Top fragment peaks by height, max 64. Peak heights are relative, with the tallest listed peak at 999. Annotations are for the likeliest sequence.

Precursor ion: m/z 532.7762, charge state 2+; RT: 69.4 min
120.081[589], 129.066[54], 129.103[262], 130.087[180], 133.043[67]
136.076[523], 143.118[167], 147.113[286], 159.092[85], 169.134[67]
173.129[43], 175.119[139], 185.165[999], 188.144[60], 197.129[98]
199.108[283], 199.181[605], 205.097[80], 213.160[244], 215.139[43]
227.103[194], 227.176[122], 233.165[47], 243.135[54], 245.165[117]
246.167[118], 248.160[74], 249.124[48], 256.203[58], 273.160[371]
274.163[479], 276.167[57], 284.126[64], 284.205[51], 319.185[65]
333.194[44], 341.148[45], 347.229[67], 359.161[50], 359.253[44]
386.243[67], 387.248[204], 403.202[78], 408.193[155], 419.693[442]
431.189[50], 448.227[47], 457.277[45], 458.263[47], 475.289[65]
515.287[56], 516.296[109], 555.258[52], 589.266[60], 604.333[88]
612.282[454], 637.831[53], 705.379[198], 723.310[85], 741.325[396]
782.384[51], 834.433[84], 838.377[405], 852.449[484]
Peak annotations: a2 at 199.181; imm(F) at 120.081; y5 at 612.282; y7 2+ at 419.693; y7 at 838.377; y6 at 741.325; y1 at 147.113; y1-H2O at 129.103; y1-NH3 at 130.087; y3 at 408.193; b2 at 227.176; y6-H2O at 723.310; y2 at 248.160; imm(C(cam)) at 133.043; int PEG at 284.126; y4 at 555.258
Candidate sequences: {"LLPEGFC(+57.02)TK": "confident"}
Mods: carbamidomethylation on C7 | Precursor mass error: +0.6 ppm | Intensity explained: 39% | Bonds covered: 7 of 8
Further peaks fit a co-eluting peptide: VIFTEQTVK, 2+, precursor 532.80. Ions: b2 at 213.160; y3 at 347.229; y4 at 475.289; y5 at 604.333; y6 at 705.379; y7 at 852.449

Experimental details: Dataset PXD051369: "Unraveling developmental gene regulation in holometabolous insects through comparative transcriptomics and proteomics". Origin (species): Bombyx mori. Protease used: trypsin. The spectra come from Orbitrap Exploris 480, and fragmentation was by HCD.